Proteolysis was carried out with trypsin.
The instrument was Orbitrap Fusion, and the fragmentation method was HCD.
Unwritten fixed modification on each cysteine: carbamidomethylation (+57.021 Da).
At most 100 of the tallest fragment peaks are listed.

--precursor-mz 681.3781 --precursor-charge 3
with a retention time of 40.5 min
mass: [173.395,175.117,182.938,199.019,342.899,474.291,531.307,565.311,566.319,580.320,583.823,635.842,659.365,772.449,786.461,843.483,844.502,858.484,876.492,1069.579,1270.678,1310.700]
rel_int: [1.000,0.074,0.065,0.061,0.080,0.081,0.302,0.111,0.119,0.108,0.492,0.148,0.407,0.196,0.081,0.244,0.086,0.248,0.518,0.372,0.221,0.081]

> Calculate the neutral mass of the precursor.
Neutral mass: 2041.112 Da; formula: (m/z − 1.00728) × 3.

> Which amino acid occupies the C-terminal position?
Residue: arginine (R).

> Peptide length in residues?
18 residues long.

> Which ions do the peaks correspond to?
{"y1 +R": 175.117, "y3 +WL": 474.291, "y4 +G": 531.307, "y5 +Q": 659.365, "y6 +I": 772.449, "y7 +A": 843.483, "y9 +PE": 1069.579, "y10^2 +P": 583.823, "b5": 565.311, "b8 +PLT": 876.492, "b12": 1270.678, "b12^2": 635.842, "b8-H2O": 858.484}

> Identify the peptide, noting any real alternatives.
LTNVHPLTPPEAIQGWLR (confident)